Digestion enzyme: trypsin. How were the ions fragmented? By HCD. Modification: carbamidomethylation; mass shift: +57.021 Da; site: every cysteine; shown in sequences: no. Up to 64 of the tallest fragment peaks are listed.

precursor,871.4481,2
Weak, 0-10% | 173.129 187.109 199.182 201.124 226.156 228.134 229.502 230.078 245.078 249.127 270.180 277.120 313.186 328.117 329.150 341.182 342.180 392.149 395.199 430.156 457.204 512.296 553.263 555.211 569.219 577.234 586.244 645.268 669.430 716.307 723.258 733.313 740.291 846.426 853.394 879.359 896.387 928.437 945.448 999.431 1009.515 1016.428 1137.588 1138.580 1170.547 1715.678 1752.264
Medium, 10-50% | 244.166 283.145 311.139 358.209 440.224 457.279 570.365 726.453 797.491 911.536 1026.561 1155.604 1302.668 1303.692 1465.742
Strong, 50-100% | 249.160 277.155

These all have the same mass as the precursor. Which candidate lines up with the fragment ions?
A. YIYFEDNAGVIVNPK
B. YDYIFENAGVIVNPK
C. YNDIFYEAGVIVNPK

A, i.e. YIYFEDNAGVIVNPK. The number of matched b and y ions is 15 for A, 9 for B and 8 for C.

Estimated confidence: firm, 99%
Fragment annotation: 226.156 -> y(2)-18, 228.134 -> AGV internal, 230.078 -> DN internal, 244.166 -> y(2), 245.078 -> ED internal, 249.160 -> a(2), 270.180 -> GVI internal, 277.120 -> FE internal, 277.155 -> b(2), 283.145 -> YF-28 internal, 311.139 -> YF internal, 341.182 -> y(3)-17, 342.180 -> NAGV internal, 358.209 -> y(3), 392.149 -> FED internal, 430.156 -> EDNA internal, 440.224 -> b(3), 457.279 -> y(4), 553.263 -> IYFE internal, 555.211 -> YFED internal, 570.365 -> y(5), 669.430 -> y(6), 726.453 -> y(7), 797.491 -> y(8), 911.536 -> y(9), 1016.428 -> b(8), 1026.561 -> y(10), 1137.588 -> y(11)-18, 1138.580 -> y(11)-17, 1155.604 -> y(11), 1302.668 -> y(12), 1465.742 -> y(13)